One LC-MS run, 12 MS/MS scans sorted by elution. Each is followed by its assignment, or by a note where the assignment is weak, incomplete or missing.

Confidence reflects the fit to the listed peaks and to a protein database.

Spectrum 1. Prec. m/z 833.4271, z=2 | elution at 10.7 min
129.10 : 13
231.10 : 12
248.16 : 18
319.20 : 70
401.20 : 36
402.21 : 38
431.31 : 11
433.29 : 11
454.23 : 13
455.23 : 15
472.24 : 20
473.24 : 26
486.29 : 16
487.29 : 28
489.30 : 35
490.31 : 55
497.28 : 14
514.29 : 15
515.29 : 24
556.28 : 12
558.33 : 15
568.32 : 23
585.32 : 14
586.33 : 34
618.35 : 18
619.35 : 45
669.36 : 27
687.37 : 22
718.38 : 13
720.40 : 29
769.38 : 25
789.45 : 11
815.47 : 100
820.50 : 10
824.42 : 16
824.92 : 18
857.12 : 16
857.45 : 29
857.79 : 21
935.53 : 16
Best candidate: TEEDQKDFLEKRK
Chance of being right: 0.90
Not ruled out: none
Monoisotopic mass: 1664.8370 Da | Precursor mass error: +1.6 ppm | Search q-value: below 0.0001 | Taxon: Akkermansia muciniphila
Peak identities: y1-H2O = 129.10, b2 = 231.10, y3 = 431.31, y11++ = 718.38, y6 = 820.50, parent-H2O++ = 824.42, parent-NH3++ = 824.92, y7 = 935.53

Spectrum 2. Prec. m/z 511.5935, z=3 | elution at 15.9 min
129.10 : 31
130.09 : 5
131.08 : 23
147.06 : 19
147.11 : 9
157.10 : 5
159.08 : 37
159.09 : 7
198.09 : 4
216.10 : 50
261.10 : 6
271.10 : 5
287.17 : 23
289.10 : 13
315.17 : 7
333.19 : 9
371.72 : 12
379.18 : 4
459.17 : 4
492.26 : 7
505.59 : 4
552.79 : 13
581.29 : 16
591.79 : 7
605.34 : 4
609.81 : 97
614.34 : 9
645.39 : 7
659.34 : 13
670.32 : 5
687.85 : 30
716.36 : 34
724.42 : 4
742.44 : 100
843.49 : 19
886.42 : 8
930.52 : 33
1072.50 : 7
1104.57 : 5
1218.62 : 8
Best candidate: ASGVM(+15.99)KEDIYLYK
Chance of being right: 0.90
Not ruled out: none
Monoisotopic mass: 1531.7592 Da | Precursor mass error: -0.4 ppm | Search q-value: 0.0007 | Taxon: Akkermansia muciniphila
Peak identities: y1-H2O = 129.10, y1-NH3 = 130.09, a2 = 131.08, y1 = 147.11, int. GV = 157.10, b2 = 159.08, b3-H2O = 198.09, b3 = 216.10, a4 = 287.17, b4 = 315.17, parent-H2O+++ = 505.59, y9++ = 609.81, y10++ = 659.34, y11++ = 687.85, y9 = 1218.62

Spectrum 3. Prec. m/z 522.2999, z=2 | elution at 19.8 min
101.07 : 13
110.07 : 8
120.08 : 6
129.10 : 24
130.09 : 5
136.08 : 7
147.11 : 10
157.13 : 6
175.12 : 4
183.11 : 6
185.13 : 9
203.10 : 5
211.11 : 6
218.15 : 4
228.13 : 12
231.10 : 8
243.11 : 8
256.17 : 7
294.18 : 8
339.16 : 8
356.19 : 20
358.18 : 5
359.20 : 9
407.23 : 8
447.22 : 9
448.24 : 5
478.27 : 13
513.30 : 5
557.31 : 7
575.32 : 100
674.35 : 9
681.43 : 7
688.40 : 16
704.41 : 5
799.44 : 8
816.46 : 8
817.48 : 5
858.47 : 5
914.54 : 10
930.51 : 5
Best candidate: LNQLPPYAK
Chance of being right: 0.99
Not ruled out: none
Monoisotopic mass: 1042.5811 Da | Precursor mass error: +3.9 ppm | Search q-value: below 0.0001 | Taxon: Akkermansia muciniphila
Peak identities: imm Q = 101.07, y1-H2O = 129.10, y1-NH3 = 130.09, imm Y = 136.08, y1 = 147.11, b2-NH3 = 211.11, y2 = 218.15, b2 = 228.13, int. NQ = 243.11, b3-NH3 = 339.16, b3 = 356.19, int. PPY = 358.18, y4 = 478.27, y5 = 575.32, y6 = 688.40, y7-NH3 = 799.44, y7 = 816.46, y8 = 930.51

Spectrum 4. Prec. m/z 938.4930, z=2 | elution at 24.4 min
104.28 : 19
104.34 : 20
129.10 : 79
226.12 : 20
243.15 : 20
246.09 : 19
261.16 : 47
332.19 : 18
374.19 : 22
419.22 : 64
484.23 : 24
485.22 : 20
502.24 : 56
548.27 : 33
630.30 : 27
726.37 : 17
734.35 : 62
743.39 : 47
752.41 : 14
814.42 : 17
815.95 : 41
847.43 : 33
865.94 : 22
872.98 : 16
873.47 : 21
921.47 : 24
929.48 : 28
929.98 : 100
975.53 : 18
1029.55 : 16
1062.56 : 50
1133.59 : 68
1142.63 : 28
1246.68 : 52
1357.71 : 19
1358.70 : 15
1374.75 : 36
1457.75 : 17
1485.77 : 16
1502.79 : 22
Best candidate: MNKQQLASKIWESANK
Chance of being right: 0.99
Not ruled out: none
Monoisotopic mass: 1874.9673 Da | Precursor mass error: +2.2 ppm | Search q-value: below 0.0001 | Taxon: Akkermansia muciniphila
Peak identities: y1-H2O = 129.10, y2-H2O = 243.15, b2 = 246.09, y2 = 261.16, y3 = 332.19, b3 = 374.19, y4 = 419.22, b4-H2O = 484.23, b4-NH3 = 485.22, b4 = 502.24, y5 = 548.27, b5 = 630.30, b6-NH3 = 726.37, y6 = 734.35, b6 = 743.39, b7 = 814.42, y14++ = 815.95, y7 = 847.43, y15++ = 872.98, y15++ isotope = 873.47, parent-H2O++ = 929.48, parent-NH3++ = 929.98, y8 = 975.53, b9 = 1029.55, y9 = 1062.56, y10 = 1133.59, b10 = 1142.63, y11 = 1246.68, y12-NH3 = 1357.71, y12 = 1374.75, b12 = 1457.75, y13-NH3 = 1485.77, y13 = 1502.79

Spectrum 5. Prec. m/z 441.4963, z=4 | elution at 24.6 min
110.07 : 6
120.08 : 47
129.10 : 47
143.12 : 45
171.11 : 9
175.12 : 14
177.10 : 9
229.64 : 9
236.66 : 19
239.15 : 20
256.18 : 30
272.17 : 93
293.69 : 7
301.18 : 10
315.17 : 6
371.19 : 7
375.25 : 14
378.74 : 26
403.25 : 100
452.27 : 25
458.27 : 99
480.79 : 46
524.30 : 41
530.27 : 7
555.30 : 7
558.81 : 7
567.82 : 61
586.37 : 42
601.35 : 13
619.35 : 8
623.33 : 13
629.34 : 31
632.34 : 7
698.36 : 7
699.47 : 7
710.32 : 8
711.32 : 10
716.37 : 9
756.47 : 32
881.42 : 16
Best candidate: VRFPESSGFGIKPVSR
Chance of being right: 0.99
Not ruled out: none
Monoisotopic mass: 1761.9526 Da | Precursor mass error: +2.0 ppm | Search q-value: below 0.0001 | Taxon: Akkermansia muciniphila
Peak identities: b2-NH3++ = 120.08, int. GI-CO = 143.12, int. GI = 171.11, y1 = 175.12, y4++ = 229.64, b2-NH3 = 239.15, b2 = 256.18, y5++ = 293.69, b5++ = 315.17, a3 = 375.25, y7++ = 378.74, b3 = 403.25, y8++ = 452.27, y4 = 458.27, y9++ = 480.79, y10++ = 524.30, int. RFPE = 530.27, y15+++ = 555.30, y11-H2O++ = 558.81, y11++ = 567.82, y5 = 586.37, a5 = 601.35, y12-H2O++ = 623.33, b5 = 629.34, y12++ = 632.34, b6-H2O = 698.36, b6 = 716.37, y7 = 756.47

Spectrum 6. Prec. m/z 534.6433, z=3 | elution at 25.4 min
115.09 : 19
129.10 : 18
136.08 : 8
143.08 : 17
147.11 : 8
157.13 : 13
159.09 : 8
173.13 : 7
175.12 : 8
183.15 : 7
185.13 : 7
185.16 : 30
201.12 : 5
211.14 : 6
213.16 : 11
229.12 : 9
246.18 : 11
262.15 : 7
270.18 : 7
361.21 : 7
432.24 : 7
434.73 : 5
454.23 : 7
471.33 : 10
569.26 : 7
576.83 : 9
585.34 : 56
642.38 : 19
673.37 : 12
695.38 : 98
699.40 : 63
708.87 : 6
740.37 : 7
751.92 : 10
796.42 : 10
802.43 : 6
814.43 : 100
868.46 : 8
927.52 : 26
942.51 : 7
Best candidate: VIGYPIGGNRLSVTR
Chance of being right: 0.90
Not ruled out: none
Monoisotopic mass: 1600.9049 Da | Precursor mass error: +2.0 ppm | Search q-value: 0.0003 | Taxon: Akkermansia muciniphila
Peak identities: imm Y = 136.08, y1 = 175.12, a2 = 185.16, b2 = 213.16, b3 = 270.18, y11-NH3++ = 576.83, y11++ = 585.34, y13++ = 695.38, y14++ = 751.92, y9-NH3 = 942.51
Likely also present: AAIDGPLADVK (2+, m/z 535.30): b2 = 143.08, y1 = 147.11, y2 = 246.18, y3 = 361.21, y4 = 432.24, y6 = 642.38, y7 = 699.40, y8 = 814.43, y9 = 927.52

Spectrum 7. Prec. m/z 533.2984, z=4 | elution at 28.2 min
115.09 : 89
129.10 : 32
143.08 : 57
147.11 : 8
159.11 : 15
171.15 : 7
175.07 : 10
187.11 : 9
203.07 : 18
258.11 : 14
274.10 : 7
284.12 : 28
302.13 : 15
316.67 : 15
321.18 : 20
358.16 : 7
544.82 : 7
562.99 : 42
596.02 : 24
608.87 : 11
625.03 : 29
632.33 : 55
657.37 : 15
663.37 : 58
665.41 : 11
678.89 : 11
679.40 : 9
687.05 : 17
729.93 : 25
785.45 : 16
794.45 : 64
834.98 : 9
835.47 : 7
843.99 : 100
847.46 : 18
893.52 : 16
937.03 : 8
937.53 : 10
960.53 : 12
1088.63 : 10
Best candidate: AADSVVEELKKISKPVDSSK
Chance of being right: 0.99
Not ruled out: none
Monoisotopic mass: 2129.1580 Da | Precursor mass error: +3.1 ppm | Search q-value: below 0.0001 | Taxon: Akkermansia muciniphila
Peak identities: a2 = 115.09, y1-H2O = 129.10, b2 = 143.08, y1 = 147.11, int. SV-CO = 159.11, int. SS = 175.07, int. SV = 187.11, int. DS = 203.07, b3 = 258.11, int. ADS = 274.10, int. DSV-H2O = 284.12, int. DSV = 302.13, y6++ = 316.67, y3 = 321.18, int. VEE = 358.16, y10++ = 544.82, y15+++ = 562.99, y16+++ = 596.02, y11++ = 608.87, y17+++ = 625.03, y6 = 632.33, y18+++ = 663.37, y12++ = 665.41, y19+++ = 687.05, y13++ = 729.93, y14-H2O++ = 785.45, y14++ = 794.45, y15-H2O++ = 834.98, y15-NH3++ = 835.47, y15++ = 843.99, y8 = 847.46, y16++ = 893.52, y17++ = 937.03, y17++ isotope = 937.53, y9 = 960.53, y10 = 1088.63

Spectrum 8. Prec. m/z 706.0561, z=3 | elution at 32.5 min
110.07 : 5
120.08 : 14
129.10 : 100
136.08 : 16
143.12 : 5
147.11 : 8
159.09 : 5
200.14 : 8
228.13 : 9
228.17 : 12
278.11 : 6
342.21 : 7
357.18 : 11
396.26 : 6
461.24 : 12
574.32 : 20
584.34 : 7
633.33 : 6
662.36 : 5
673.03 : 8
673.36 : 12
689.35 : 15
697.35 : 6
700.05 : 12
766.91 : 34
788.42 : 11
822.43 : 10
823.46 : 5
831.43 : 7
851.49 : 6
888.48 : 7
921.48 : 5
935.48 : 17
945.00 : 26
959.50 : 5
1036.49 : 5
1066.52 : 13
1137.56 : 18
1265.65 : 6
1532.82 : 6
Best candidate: VKNIEPGLKAMFVDIGQEK
Chance of being right: 0.99
Not ruled out: none
Monoisotopic mass: 2115.1398 Da | Precursor mass error: +3.1 ppm | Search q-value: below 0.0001 | Taxon: Akkermansia muciniphila
Peak identities: imm F = 120.08, y1-H2O = 129.10, y1 = 147.11, int. KA = 200.14, int. NI = 228.13, b2 = 228.17, b3 = 342.21, int. NIE = 357.18, int. PGLK = 396.26, y4 = 461.24, y5 = 574.32, b5 = 584.34, y11++ = 633.33, y18+++ = 673.03, y18+++ isotope = 673.36, y6 = 689.35, parent-H2O+++ = 700.05, y14++ = 766.91, y7 = 788.42, y15-H2O++ = 822.43, y15++ = 831.43, b8 = 851.49, y8 = 935.48, y17++ = 945.00, y9 = 1066.52, y10 = 1137.56, y11 = 1265.65, y14 = 1532.82

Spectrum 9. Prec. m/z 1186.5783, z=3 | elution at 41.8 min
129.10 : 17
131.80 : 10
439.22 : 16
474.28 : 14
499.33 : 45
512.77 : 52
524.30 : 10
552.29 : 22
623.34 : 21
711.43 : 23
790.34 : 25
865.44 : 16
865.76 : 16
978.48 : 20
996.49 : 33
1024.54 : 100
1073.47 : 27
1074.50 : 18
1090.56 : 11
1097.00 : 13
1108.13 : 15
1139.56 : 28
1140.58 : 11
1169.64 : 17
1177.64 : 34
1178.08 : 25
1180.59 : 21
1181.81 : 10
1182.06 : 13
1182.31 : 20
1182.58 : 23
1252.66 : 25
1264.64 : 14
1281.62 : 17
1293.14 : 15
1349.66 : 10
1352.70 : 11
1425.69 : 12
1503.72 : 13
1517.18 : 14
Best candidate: LGMHLAGTSQPEESISYFDEILDPSEPDPVRK
Chance of being right: 0.90
Not ruled out: none
Monoisotopic mass: 3556.7032 Da | Precursor mass error: +2.8 ppm | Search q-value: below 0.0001 | Taxon: Akkermansia muciniphila
Peak identities: y1-H2O = 129.10, b4 = 439.22, y4 = 499.33, y9++ = 512.77, a5 = 524.30, b5 = 552.29, b6 = 623.34, b10-H2O = 978.48, b10 = 996.49, y9 = 1024.54, b20++ = 1097.00, y10 = 1139.56, y11 = 1252.66, y22++ = 1281.62, y27++ = 1503.72

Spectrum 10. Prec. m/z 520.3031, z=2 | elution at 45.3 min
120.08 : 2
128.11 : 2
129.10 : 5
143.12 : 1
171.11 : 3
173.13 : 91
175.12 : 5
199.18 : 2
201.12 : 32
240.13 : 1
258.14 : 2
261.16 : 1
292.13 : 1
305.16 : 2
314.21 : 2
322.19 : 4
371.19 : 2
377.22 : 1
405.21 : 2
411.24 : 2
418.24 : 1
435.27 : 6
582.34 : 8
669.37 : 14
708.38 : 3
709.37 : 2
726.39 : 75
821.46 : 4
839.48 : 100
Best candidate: SILGSFLFR
Chance of being right: 0.99
Not ruled out: none
Monoisotopic mass: 1038.5862 Da | Precursor mass error: +5.2 ppm | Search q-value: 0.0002 | Taxon: Akkermansia muciniphila
Peak identities: imm F = 120.08, int. LG-CO = 143.12, int. LG = 171.11, a2 = 173.13, y1 = 175.12, b2 = 201.12, int. LGS-H2O = 240.13, int. LGS = 258.14, int. FL = 261.16, int. GSF = 292.13, y2-NH3 = 305.16, b3 = 314.21, y2 = 322.19, int. LGSF = 405.21, y7-H2O++ = 411.24, y3-NH3 = 418.24, y3 = 435.27, y4 = 582.34, y5 = 669.37, y6-H2O = 708.38, y6 = 726.39, y7-H2O = 821.46, y7 = 839.48

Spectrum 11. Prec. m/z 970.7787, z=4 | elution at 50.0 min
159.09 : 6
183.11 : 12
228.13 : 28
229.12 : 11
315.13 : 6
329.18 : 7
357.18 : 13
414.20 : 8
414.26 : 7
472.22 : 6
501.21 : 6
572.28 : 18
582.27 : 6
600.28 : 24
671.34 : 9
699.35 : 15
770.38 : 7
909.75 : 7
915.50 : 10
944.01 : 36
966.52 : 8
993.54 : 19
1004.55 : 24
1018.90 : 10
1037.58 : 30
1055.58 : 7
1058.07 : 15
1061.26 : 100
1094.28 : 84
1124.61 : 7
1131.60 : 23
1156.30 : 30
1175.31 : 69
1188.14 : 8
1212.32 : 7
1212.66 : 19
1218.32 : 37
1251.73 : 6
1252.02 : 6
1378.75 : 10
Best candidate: GAVEGWVAVVRPGNILFEVGGVTESQAREALRLASNK
Chance of being right: 0.90
Not ruled out: none
Monoisotopic mass: 3879.0755 Da | Precursor mass error: +2.6 ppm | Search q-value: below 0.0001 | Taxon: Akkermansia muciniphila
Peak identities: imm W = 159.09, b3 = 228.13, int. VE = 229.12, a4 = 329.18, b4 = 357.18, b5 = 414.20, int. VEGW = 472.22, a6 = 572.28, b6-H2O = 582.27, b6 = 600.28, b7 = 699.35, b8 = 770.38, y17++ = 915.50, y18++ = 944.01, parent-NH3++++ = 966.52, y19++ = 993.54, y28+++ = 1004.55, y29+++ = 1037.58, y20++ = 1058.07, y30+++ = 1061.26, y31+++ = 1094.28, b11 = 1124.61, y21++ = 1131.60, y32+++ = 1156.30, y33+++ = 1175.31, y22++ = 1188.14, y34+++ = 1218.32, y26++ = 1378.75

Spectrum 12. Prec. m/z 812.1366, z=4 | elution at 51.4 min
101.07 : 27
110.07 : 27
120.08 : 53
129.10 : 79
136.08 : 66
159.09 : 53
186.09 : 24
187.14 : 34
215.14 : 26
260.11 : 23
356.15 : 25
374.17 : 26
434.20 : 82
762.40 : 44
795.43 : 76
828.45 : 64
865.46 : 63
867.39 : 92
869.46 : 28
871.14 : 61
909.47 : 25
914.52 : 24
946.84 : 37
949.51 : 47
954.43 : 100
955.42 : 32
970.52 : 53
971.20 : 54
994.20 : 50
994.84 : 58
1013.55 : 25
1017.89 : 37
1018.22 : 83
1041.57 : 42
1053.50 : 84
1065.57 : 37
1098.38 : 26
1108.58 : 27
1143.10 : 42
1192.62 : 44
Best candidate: AMGMQFMDDAIWQKLQQGIVSPEEAYMK
Chance of being right: 0.60
Not ruled out: other, 0.40
Peak identities: imm Q = 101.07, imm F = 120.08, y1-H2O = 129.10, imm Y = 136.08, imm W = 159.09, b3 = 260.11, y7++ = 434.20, y7 = 867.39, y8 = 954.43, y9 = 1053.50

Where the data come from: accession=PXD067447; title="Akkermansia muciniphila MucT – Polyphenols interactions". Species of origin: Akkermansia muciniphila ATCC BAA-835. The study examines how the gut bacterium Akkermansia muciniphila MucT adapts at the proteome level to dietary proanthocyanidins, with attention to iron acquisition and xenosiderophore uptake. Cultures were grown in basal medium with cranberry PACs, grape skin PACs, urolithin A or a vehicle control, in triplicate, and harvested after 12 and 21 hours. Experimental condition: strain: MucT (ATCC BAA-835); material: cells; medium: basal medium; treatment: vehicle control; time: 12 h. Proteolysis: trypsin. The mass spectrometer used was Orbitrap Exploris 480, with HCD as the fragmentation method.